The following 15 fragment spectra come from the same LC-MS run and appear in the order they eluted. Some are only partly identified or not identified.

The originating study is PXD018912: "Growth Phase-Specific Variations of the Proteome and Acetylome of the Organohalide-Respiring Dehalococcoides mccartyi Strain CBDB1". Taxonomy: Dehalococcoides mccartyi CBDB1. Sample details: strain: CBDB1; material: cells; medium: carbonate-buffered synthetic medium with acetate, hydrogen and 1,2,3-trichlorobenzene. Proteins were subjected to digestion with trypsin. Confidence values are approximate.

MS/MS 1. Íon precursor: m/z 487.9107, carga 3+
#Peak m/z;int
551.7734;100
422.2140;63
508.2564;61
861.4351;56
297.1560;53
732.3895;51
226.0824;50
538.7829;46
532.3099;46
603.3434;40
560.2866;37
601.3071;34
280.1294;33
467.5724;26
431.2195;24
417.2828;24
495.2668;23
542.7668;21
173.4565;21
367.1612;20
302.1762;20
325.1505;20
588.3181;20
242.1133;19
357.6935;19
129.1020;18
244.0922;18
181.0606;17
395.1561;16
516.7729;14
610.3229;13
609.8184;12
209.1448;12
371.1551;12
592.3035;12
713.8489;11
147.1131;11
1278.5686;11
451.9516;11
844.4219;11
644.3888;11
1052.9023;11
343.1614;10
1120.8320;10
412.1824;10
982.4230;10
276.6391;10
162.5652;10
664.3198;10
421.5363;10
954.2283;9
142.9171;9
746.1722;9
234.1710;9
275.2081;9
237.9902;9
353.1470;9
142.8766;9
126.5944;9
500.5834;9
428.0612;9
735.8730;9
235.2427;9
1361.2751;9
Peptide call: ENVSK(carb)EEADAAKK
Estimated confidence: strong
Calculated monoisotopic mass: 1460.7107 Da | Intensity explained: 57% | Backbone bonds with an ion: 10 of 12 | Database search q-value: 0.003 | Protein: Large ribosomal subunit protein bL12 (rplL, Q3ZXY0) | Protein positions: 99-111 | Species: Dehalococcoides mccartyi
Identified fragments:
- 147.1131: y1
- 275.2081: y2
- 417.2828: y4
- 209.1448: y4^2
- 532.3099: y5
- 603.3434: y6
- 302.1762: y6^2
- 732.3895: y7
- 861.4351: y8
- 431.2195: y8^2
- 516.7729: y9^2
- 560.2866: y10^2
- 609.8184: y11^2
- 244.0922: b2
- 343.1614: b3
- 129.1020: y1-H2O
- 357.6935: y7-H2O^2
- 422.2140: y8-H2O^2
- 508.2564: y9-NH3^2
- 551.7734: y10-NH3^2
- 601.3071: y11-NH3^2
- 226.0824: b2-H2O
- 325.1505: b3-H2O
- 412.1824: b4-H2O
- 610.3229: y11^2 13C

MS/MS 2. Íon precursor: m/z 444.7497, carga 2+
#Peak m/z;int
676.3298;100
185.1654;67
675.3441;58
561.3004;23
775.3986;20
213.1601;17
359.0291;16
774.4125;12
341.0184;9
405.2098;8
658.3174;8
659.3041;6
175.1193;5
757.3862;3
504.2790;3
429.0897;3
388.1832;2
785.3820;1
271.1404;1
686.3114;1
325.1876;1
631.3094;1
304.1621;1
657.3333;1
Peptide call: IVNGVTER at M+1
Estimated confidence: strong
Calculated monoisotopic mass: 886.4872 Da | Intensity explained: 57% | Backbone bonds with an ion: 7 of 7 | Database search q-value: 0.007 | Protein: Conserved domain protein (cbdbA1368, A0A916NZY3) | Protein positions: 479-486 | Species: Dehalococcoides mccartyi
Identified fragments:
- 175.1193: y1
- 304.1621: y2
- 405.2098: y3
- 504.2790: y4
- 561.3004: y5
- 675.3441: y6
- 774.4125: y7
- 213.1601: b2
- 388.1832: y3-NH3
- 657.3333: y6-H2O
- 658.3174: y6-NH3
- 757.3862: y7-NH3
- 185.1654: a2
- 271.1404: internal-VNG

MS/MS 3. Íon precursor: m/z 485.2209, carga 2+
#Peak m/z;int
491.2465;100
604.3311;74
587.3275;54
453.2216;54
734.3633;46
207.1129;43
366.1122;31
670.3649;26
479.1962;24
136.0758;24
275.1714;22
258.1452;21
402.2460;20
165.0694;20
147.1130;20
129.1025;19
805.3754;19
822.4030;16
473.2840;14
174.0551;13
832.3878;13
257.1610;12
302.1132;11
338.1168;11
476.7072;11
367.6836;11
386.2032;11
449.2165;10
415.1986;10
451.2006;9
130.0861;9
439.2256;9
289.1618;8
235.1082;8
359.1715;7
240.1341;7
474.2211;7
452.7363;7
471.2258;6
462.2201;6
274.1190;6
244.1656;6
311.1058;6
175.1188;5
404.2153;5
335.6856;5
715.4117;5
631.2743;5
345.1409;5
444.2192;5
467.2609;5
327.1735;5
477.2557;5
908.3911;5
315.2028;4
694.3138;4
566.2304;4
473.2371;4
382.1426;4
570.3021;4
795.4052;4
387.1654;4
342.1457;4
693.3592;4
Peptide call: M(ox)W(diox)ISEQK
Estimated confidence: strong
Calculated monoisotopic mass: 968.4273 Da | Intensity explained: 54% | Backbone bonds with an ion: 6 of 6 | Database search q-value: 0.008 | Protein: Conserved domain protein (cbdbA688, A0A916KM89) | Protein positions: 66-72 | Species: Dehalococcoides mccartyi
Identified fragments:
- 147.1130: y1
- 275.1714: y2
- 404.2153: y3
- 491.2465: y4
- 604.3311: y5
- 822.4030: y6
- 366.1122: b2
- 479.1962: b3
- 566.2304: b4
- 129.1025: y1-H2O
- 130.0861: y1-NH3
- 257.1610: y2-H2O
- 258.1452: y2-NH3
- 386.2032: y3-H2O
- 473.2371: y4-H2O
- 474.2211: y4-NH3
- 805.3754: y6-NH3
- 302.1132: b2-CH4SO
- 415.1986: b3-CH4SO
- 631.2743: b5-CH4SO
- 338.1168: a2
- 451.2006: a3
- 453.2216: p-CH4SO^2
- 476.7072: p-NH3^2
- 345.1409: internal-SEQ

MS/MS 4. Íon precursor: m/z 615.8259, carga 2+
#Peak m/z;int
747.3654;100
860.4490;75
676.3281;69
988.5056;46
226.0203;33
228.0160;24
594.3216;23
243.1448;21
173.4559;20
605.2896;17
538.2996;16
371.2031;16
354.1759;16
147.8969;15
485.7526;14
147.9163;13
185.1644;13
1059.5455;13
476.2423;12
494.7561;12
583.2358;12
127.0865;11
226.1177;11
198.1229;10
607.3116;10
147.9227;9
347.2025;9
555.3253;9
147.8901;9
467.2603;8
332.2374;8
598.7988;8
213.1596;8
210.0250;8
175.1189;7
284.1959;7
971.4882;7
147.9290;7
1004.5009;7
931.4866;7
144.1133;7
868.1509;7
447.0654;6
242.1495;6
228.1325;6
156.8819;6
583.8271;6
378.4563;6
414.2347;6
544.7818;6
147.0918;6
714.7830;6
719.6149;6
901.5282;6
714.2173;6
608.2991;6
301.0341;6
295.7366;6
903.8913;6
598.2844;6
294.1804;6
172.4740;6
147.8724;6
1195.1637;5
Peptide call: (carb)-KAQLAAEEATR
Estimated confidence: moderate
Close rivals: K(carb)AQLAAEEATR - very weak
Protein: Methyl-accepting transducer domain-containing protein (cbdbA727, A0A916NZ72) | Protein positions: 500-510 | Species: Dehalococcoides mccartyi
Identified fragments (best match):
- 175.1189: y1
- 347.2025: y3
- 476.2423: y4
- 605.2896: y5
- 676.3281: y6
- 747.3654: y7
- 860.4490: y8
- 988.5056: y9
- 494.7561: y9^2
- 1059.5455: y10
- 243.1448: b2
- 371.2031: b3
- 555.3253: b5
- 971.4882: y9-NH3
- 485.7526: y9-H2O^2
- 226.1177: b2-NH3
- 354.1759: b3-NH3
- 467.2603: b4-NH3
- 538.2996: b5-NH3
- 144.1133: a1
- 607.3116: p-NH3^2
- 242.1495: internal-QL

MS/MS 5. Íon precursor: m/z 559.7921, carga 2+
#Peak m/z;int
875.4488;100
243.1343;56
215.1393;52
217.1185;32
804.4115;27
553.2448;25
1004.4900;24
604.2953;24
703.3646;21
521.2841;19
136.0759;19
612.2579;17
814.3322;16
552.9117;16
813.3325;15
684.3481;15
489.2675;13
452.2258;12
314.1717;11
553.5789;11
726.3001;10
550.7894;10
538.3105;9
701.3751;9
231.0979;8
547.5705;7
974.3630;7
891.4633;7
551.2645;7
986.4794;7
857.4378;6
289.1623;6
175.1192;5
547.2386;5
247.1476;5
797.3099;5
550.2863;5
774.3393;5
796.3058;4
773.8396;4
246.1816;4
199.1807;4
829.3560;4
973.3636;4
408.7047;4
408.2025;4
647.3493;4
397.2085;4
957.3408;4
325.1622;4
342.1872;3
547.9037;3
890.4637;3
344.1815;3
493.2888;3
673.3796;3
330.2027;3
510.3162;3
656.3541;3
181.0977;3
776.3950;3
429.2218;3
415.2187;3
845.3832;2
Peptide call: IEATVDGGEVK at M+1
Estimated confidence: very strong
Calculated monoisotopic mass: 1116.5663 Da | Intensity explained: 50% | Backbone bonds with an ion: 7 of 10 | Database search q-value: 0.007 | Protein: Ni/Fe hydrogenase large subunit (hupL, A0A916KLL3) | Protein positions: 18-28 | Species: Dehalococcoides mccartyi
Identified fragments:
- 246.1816: y2
- 489.2675: y5
- 604.2953: y6
- 703.3646: y7
- 804.4115: y8
- 875.4488: y9
- 1004.4900: y10
- 243.1343: b2
- 314.1717: b3
- 415.2187: b4
- 857.4378: y9-H2O
- 429.2218: y9-H2O^2
- 986.4794: y10-H2O
- 397.2085: b4-H2O
- 215.1393: a2
- 550.2863: p-H2O^2
- 550.7894: p-H2O^2 13C

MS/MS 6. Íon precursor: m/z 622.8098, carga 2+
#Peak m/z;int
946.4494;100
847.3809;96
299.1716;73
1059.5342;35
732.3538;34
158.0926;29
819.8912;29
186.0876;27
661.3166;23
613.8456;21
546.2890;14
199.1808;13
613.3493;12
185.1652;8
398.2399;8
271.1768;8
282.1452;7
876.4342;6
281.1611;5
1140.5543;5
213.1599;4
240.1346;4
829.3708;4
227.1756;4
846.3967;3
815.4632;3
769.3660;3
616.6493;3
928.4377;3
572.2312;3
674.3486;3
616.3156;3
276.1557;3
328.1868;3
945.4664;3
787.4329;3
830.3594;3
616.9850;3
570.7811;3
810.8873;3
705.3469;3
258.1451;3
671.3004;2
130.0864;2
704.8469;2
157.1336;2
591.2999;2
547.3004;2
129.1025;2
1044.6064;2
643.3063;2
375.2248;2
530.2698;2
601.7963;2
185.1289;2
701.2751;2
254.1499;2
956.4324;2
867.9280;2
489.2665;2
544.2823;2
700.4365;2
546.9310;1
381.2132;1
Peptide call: NALVDAN(deam)GNVEK
Estimated confidence: very strong
Calculated monoisotopic mass: 1243.6044 Da | Intensity explained: 76% | Backbone bonds with an ion: 9 of 11 | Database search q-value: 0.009 | Protein: Elongation factor Ts (tsf, A0A916NYI1) | Protein positions: 24-35 | Species: Dehalococcoides mccartyi
Identified fragments:
- 276.1557: y2
- 375.2248: y3
- 489.2665: y4
- 546.2890: y5
- 661.3166: y6
- 732.3538: y7
- 847.3809: y8
- 946.4494: y9
- 1059.5342: y10
- 530.2698: y10^2
- 186.0876: b2
- 299.1716: b3
- 398.2399: b4
- 129.1025: y1-H2O
- 130.0864: y1-NH3
- 258.1451: y2-H2O
- 643.3063: y6-H2O
- 829.3708: y8-H2O
- 830.3594: y8-NH3
- 928.4377: y9-H2O
- 281.1611: b3-H2O
- 282.1452: b3-NH3
- 381.2132: b4-NH3
- 158.0926: a2
- 271.1768: a3
- 157.1336: internal-AL-CO
- 185.1289: internal-AL
- 185.1652: internal-LV-CO
- 213.1599: internal-LV
- 328.1868: internal-LVD

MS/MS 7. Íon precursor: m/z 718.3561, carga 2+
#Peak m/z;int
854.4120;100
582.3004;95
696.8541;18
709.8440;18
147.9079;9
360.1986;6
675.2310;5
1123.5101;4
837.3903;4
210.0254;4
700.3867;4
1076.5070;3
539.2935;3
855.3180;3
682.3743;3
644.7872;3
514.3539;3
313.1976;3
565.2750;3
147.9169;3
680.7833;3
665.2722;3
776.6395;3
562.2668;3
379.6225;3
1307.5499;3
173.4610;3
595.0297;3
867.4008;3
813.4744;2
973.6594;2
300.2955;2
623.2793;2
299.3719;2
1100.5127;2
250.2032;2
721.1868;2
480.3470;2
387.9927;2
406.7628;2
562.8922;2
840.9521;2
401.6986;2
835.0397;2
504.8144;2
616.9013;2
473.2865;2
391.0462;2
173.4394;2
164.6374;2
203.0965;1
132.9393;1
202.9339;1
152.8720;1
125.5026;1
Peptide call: (carb)-LRPGDPPNADNAR
Estimated confidence: very weak
Identified fragments:
- 360.1986: y3
- 854.4120: y8
- 1123.5101: y11
- 313.1976: b2
- 582.3004: b5
- 1076.5070: b10
- 837.3903: y8-NH3
- 565.2750: b5-NH3
- 709.8440: p-NH3^2

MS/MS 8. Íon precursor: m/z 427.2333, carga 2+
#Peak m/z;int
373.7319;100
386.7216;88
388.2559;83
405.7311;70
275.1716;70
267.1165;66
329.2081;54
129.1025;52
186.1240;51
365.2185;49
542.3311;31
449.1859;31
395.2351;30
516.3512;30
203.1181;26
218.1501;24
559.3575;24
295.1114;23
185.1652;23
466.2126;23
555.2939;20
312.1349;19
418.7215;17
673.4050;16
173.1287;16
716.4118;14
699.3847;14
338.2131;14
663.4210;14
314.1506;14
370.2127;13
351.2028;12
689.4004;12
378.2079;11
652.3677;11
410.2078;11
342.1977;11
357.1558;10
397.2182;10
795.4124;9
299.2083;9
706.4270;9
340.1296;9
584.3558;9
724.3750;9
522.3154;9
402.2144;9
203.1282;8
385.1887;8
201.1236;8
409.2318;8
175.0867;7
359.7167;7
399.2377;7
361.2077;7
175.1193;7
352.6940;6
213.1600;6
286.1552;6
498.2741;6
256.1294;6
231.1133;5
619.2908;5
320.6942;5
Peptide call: M(ox)FK(carb)IGKA
Estimated confidence: strong
Calculated monoisotopic mass: 852.4528 Da | Intensity explained: 34% | Backbone bonds with an ion: 5 of 6 | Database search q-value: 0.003
Identified fragments:
- 218.1501: y2
- 275.1716: y3
- 388.2559: y4
- 559.3575: y5
- 706.4270: y6
- 295.1114: b2
- 466.2126: b3
- 201.1236: y2-NH3
- 542.3311: y5-NH3
- 689.4004: y6-NH3
- 231.1133: b2-CH4SO
- 402.2144: b3-CH4SO
- 449.1859: b3-NH3
- 619.2908: b5-NH3
- 267.1165: a2
- 395.2351: p-CH4SO^2
- 418.7215: p-NH3^2
- 299.2083: internal-IGK

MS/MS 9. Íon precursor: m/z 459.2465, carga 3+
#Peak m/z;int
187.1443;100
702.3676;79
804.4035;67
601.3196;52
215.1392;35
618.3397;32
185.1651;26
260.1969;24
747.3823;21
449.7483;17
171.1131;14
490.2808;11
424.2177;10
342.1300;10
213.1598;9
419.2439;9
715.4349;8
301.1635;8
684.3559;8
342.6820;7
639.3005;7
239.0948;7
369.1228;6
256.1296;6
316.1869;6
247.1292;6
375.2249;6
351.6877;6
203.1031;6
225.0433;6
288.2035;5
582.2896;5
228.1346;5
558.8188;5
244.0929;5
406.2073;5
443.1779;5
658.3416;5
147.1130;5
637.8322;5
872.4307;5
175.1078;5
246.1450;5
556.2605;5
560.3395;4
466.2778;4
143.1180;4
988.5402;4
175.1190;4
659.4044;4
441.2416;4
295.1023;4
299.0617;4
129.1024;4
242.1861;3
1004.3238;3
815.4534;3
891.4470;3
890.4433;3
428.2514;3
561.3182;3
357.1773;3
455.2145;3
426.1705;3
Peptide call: AADTGADIVGKVEK at M+2
Estimated confidence: weak
Identified fragments:
- 147.1130: y1
- 375.2249: y3
- 560.3395: y5
- 659.4044: y6
- 558.8188: y11^2
- 129.1024: y1-H2O

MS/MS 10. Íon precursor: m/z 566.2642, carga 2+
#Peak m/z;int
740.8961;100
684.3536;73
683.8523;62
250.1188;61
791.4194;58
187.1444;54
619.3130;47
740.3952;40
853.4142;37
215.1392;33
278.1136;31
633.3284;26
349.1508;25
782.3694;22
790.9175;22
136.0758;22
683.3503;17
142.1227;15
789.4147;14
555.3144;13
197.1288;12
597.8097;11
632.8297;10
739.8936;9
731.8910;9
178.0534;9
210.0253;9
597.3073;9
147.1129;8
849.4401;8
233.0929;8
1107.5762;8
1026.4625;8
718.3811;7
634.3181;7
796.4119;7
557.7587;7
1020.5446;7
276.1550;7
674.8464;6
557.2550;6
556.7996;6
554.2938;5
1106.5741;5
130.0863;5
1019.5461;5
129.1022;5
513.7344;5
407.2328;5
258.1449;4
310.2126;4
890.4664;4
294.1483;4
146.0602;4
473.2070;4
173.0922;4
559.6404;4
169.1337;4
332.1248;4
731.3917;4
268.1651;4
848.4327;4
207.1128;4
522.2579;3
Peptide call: NYAYPDLM(ox)K at M+1
Estimated confidence: very strong
Calculated monoisotopic mass: 1129.5114 Da | Intensity explained: 32% | Backbone bonds with an ion: 7 of 8 | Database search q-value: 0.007 | Protein: Aspartyl/glutamyl-tRNA(Asn/Gln) amidotransferase subunit B (gatB, Q3ZW41) | Protein positions: 82-90 | Species: Dehalococcoides mccartyi
Identified fragments:
- 147.1129: y1
- 294.1483: y2
- 407.2328: y3
- 522.2579: y4
- 619.3130: y5
- 782.3694: y6
- 853.4142: y7
- 278.1136: b2
- 349.1508: b3
- 129.1022: y1-H2O
- 130.0863: y1-NH3
- 555.3144: y5-CH4SO
- 718.3811: y6-CH4SO
- 789.4147: y7-CH4SO
- 332.1248: b3-NH3
- 250.1188: a2
- 557.2550: p-NH3^2
- 473.2070: internal-PDLM(ox)
- 136.0758: Imm-Y
- 557.7587: p-NH3^2 13C

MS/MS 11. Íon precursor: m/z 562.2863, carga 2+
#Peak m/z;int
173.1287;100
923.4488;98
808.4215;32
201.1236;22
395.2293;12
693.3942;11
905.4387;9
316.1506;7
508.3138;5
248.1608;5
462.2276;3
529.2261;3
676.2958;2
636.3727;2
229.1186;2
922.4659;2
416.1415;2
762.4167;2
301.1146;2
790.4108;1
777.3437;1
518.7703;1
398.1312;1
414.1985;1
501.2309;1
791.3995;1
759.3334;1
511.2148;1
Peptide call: SLDN(deam)GQIFTK
Estimated confidence: very strong
Calculated monoisotopic mass: 1122.5557 Da | Intensity explained: 96% | Backbone bonds with an ion: 8 of 9 | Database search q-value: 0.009 | Protein: Conserved domain protein (cbdbA1368, A0A916NZY3) | Protein positions: 524-533 | Species: Dehalococcoides mccartyi
Identified fragments:
- 248.1608: y2
- 395.2293: y3
- 508.3138: y4
- 636.3727: y5
- 693.3942: y6
- 808.4215: y7
- 923.4488: y8
- 462.2276: y8^2
- 518.7703: y9^2
- 201.1236: b2
- 316.1506: b3
- 790.4108: y7-H2O
- 791.3995: y7-NH3
- 905.4387: y8-H2O
- 173.1287: a2
- 229.1186: internal-LD
- 301.1146: internal-N(deam)GQ
- 414.1985: internal-N(deam)GQI
- 416.1415: internal-DN(deam)GQ

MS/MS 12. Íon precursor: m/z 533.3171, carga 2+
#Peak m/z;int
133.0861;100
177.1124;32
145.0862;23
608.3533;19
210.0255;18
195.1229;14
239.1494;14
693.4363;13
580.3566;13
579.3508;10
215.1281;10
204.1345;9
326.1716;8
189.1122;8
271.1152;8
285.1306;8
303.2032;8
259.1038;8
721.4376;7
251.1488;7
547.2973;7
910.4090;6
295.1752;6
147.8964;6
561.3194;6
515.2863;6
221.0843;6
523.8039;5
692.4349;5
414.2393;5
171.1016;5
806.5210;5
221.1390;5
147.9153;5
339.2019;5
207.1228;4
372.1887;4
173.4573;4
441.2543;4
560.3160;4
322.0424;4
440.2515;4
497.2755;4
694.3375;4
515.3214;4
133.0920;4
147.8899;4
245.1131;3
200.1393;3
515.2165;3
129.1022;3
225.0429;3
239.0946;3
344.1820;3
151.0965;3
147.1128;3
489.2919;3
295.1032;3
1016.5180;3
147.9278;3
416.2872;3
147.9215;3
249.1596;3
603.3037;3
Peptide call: SGNLIYIVGK at M+2
Estimated confidence: strong
Calculated monoisotopic mass: 1062.6073 Da | Intensity explained: 16% | Backbone bonds with an ion: 7 of 9 | Protein: Phosphoribosylformylglycinamidine synthase subunit PurL (purL, A0A916KLS6) | Protein positions: 783-792 | Species: Dehalococcoides mccartyi
Identified fragments:
- 147.1128: y1
- 204.1345: y2
- 303.2032: y3
- 416.2872: y4
- 579.3508: y5
- 692.4349: y6
- 259.1038: b3
- 372.1887: b4
- 129.1022: y1-H2O
- 523.8039: p-NH3^2
- 580.3566: y5 13C
- 693.4363: y6 13C

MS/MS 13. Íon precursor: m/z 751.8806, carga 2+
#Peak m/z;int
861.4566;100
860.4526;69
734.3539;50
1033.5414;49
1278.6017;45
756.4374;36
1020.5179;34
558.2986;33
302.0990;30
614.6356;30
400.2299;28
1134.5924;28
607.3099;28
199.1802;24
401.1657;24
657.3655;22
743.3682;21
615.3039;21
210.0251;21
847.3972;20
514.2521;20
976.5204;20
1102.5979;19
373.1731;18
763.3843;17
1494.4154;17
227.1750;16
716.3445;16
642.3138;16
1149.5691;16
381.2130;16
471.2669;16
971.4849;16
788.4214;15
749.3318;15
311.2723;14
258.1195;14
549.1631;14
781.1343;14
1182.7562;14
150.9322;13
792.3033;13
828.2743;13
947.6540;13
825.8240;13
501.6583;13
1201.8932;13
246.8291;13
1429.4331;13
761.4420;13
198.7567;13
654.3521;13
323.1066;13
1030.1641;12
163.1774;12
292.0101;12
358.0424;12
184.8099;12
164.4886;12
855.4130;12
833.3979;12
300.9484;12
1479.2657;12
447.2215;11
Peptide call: GEDVLQPGVPESFK at M+1
Estimated confidence: moderate
Close rivals: GEDVIQPGVPESFK at M+1 - very weak
Identified fragments (best match):
- 381.2130: y3
- 607.3099: y5
- 860.4526: y8
- 302.0990: b3
- 401.1657: b4
- 514.2521: b5
- 642.3138: b6
- 971.4849: y9-NH3
- 373.1731: a4
- 861.4566: y8 13C

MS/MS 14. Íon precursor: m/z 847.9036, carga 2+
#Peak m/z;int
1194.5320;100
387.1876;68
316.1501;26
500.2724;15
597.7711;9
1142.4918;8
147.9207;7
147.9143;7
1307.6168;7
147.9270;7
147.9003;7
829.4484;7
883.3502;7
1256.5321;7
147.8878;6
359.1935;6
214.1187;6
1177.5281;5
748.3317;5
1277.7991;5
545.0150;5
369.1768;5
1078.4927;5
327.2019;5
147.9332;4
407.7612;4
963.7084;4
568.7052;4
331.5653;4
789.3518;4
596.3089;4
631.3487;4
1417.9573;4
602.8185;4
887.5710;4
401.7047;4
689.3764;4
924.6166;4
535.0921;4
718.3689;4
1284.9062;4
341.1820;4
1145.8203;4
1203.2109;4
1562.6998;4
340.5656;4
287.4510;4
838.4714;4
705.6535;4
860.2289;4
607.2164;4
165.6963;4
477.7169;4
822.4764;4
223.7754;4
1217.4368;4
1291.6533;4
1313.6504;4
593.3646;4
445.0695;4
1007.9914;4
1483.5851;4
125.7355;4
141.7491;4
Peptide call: SDLAIPTISC(cam)TESDGK at M+1
Estimated confidence: moderate
Identified fragments:
- 883.3502: y8
- 1194.5320: y11
- 597.7711: y11^2
- 1307.6168: y12
- 316.1501: b3
- 387.1876: b4
- 500.2724: b5
- 369.1768: b4-H2O
- 359.1935: a4

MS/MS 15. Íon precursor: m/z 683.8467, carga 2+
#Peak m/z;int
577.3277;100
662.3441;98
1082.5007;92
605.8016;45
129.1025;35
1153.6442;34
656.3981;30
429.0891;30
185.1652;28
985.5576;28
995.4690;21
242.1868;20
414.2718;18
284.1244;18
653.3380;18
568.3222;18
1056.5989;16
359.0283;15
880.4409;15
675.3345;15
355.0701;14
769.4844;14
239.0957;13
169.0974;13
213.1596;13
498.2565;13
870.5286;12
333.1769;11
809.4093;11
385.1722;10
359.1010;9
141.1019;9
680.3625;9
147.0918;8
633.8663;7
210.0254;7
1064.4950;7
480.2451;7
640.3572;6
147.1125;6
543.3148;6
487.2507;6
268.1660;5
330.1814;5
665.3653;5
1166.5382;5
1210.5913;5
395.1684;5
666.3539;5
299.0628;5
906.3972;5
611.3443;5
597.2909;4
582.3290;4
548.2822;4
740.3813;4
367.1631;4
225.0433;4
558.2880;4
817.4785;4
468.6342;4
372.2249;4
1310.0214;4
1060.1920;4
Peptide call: (carb)-LKSDAEAYLGEK
Estimated confidence: strong
Calculated monoisotopic mass: 1365.6776 Da | Intensity explained: 29% | Backbone bonds with an ion: 8 of 11 | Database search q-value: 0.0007 | Protein: Chaperone protein DnaK (dnaK, Q3ZYV1) | Protein positions: 128-139 | Species: Dehalococcoides mccartyi
Identified fragments:
- 147.1125: y1
- 333.1769: y3
- 680.3625: y6
- 809.4093: y7
- 880.4409: y8
- 995.4690: y9
- 1082.5007: y10
- 1210.5913: y11
- 605.8016: y11^2
- 372.2249: b3
- 487.2507: b4
- 558.2880: b5
- 1064.4950: y10-H2O
- 597.2909: y11-NH3^2
- 268.1660: b2-NH3
- 129.1025: a1
- 675.3345: p-NH3^2